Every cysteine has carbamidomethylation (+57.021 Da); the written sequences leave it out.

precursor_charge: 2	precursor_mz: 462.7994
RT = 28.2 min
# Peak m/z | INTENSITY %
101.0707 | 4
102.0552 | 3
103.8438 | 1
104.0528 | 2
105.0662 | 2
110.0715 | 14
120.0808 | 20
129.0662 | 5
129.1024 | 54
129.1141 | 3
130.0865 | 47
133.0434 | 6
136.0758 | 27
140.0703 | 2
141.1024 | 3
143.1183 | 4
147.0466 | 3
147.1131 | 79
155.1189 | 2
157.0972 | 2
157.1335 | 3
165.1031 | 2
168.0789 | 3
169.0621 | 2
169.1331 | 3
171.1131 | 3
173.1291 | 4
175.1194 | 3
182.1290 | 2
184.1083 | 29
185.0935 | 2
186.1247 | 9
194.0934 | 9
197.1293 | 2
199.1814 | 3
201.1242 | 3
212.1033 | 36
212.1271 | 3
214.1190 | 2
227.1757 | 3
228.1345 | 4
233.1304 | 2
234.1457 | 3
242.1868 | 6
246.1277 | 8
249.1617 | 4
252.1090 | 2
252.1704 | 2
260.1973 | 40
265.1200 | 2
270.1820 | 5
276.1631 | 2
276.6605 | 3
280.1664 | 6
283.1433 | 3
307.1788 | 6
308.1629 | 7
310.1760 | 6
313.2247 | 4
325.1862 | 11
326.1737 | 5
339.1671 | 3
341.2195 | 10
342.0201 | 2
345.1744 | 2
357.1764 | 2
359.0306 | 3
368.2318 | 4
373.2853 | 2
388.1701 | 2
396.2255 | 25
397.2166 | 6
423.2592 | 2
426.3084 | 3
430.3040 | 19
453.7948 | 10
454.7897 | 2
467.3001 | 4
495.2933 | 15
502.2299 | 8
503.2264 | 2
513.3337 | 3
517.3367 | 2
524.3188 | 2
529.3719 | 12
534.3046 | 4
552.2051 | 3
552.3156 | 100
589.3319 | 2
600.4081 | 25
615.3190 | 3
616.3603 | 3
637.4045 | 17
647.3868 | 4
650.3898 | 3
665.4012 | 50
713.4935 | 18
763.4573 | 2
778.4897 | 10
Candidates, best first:
1. GLGIPNIIK	0.60
2. LNPIINIK	0.10
More than one peptide fits the precursor and some of the fragments.
Fragment ions for the leading candidate: y1-H2O 129.1024; y1-NH3 130.0865; a2 143.1183; y1 147.1131; b2 171.1131; b3 228.1345; y2-H2O 242.1868; y2 260.1973; a4 313.2247; int IPN 325.1862; b4 341.2195; y3 373.2853; precursor-H2O 2+ 453.7948; a6 524.3188; b6-H2O 534.3046; b6 552.3156; a7 637.4045; b7-H2O 647.3868; b7 665.4012; b8 778.4897

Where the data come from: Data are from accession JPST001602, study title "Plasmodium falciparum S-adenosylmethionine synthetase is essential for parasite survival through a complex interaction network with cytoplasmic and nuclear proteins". The sample: organism: Plasmodium falciparum; strain: NF54; extract: streptavidin pull-down of biotinylated proteins; method: nanoLC-MS/MS Orbitrap Exploris 480 DDA positive mode. The proteins were cleaved with trypsin. The experiment used HCD for fragmentation.